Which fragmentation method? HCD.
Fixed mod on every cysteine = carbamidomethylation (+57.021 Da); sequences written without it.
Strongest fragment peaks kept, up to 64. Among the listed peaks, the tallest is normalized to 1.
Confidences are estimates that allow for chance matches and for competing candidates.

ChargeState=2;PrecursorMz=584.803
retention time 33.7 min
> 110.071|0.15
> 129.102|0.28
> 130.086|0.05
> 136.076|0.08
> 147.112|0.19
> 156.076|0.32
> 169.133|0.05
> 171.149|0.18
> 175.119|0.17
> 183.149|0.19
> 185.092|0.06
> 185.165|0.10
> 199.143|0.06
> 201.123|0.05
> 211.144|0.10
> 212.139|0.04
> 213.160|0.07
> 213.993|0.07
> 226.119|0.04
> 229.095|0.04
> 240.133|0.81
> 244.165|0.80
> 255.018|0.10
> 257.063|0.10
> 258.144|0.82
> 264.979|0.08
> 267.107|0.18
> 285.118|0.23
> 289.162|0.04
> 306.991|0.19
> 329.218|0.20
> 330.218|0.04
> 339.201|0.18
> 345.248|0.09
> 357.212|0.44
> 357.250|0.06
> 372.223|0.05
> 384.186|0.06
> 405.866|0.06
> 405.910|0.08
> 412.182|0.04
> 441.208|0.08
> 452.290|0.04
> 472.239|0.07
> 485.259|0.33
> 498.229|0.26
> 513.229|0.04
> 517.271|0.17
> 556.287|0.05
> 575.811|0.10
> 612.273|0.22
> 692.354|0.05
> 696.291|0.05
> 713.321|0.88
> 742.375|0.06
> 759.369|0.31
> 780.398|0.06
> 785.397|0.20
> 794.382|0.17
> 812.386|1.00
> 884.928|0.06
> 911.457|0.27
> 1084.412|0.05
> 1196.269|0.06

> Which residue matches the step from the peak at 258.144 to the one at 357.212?
Delta = 99.068; match: valine (V) (residue mass 99.068).

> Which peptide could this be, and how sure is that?
1. GSLVVTNGGVEH (confidence 99%)

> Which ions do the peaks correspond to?
110.071 [immonium H], 156.076 [y1], 171.149 [int(VV-CO)], 185.165 [int(LV-CO)], 199.143 [int(VV)], 201.123 [int(SL)], 213.160 [int(LV)], 229.095 [int(NGG)], 240.133 [b3-H2O], 258.144 [b3], 267.107 [y2-H2O], 285.118 [y2], 329.218 [a4], 339.201 [b4-H2O], 357.212 [b4], 384.186 [y3], 441.208 [y4], 498.229 [y5], 556.287 [y11 2+], 612.273 [y6], 696.291 [y7-NH3], 713.321 [y7], 794.382 [y8-H2O], 812.386 [y8], 911.457 [y9]

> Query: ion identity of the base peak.
m/z: 812.386 | Ion: y8 | Description: the last 8 residues (VTNGGVEH), charge 1+

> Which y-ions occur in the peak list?
y1, y2, y3, y4, y5, y6, y7, y8, y9 and y11.